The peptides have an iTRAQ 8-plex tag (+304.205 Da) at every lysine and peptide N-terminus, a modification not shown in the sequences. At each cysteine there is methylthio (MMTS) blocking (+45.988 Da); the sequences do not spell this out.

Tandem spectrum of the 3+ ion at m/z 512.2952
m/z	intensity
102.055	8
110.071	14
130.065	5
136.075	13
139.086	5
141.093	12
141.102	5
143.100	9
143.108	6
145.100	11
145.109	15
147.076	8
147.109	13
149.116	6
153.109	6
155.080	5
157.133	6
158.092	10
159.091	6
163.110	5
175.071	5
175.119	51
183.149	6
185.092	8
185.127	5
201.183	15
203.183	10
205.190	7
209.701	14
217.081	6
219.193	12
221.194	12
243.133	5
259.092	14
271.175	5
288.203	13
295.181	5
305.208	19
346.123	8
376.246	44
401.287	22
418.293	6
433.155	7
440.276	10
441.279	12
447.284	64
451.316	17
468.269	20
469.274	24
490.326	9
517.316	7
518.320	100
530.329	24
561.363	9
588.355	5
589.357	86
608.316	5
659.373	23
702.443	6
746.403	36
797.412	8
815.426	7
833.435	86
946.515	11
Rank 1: AAAALSSEELIR, very strong, 99%
Modified residues: only the fixed ones | Mass error: -2.1 ppm | Explained intensity: 65% | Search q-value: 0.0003 | From protein: Ornithine aminotransferase (LOC123122724, A0A3B6MXE9) | Location: 34-45 | Neutral mass: 1533.864 Da | Order not shown by the fragments: none
Peak assignments: y1 +R 175.119; y2 +I 288.203; y3 +L 401.287; y4 +E 530.329; y5 +E 659.373; y6 +S 746.403; y7 +S 833.435; y8 +L 946.515; b1 +A 376.246; b2 +A 447.284; b3 +A 518.320; b4 +A 589.357; b5 +L 702.443; y1-17 158.092; y2-17 271.175; y7-18 815.426; a3 490.326; a4 561.363; internal-SS-28 147.076; internal-AL-28 157.133; internal-SS 175.071; internal-AL 185.127; internal-SE 217.081; internal-EL 243.133; internal-EE 259.092; internal-SEE 346.123; internal-SSEE 433.155; imm(E) 102.055

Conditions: Organism of origin: Triticum aestivum. Experimental condition: strain: near-isogenic line pair qDSI.4B.1-8; material: flag leaf; time: 7 days after anthesis; fraction: 8. The digest was prepared with trypsin. These spectra were measured on Q Exactive HF.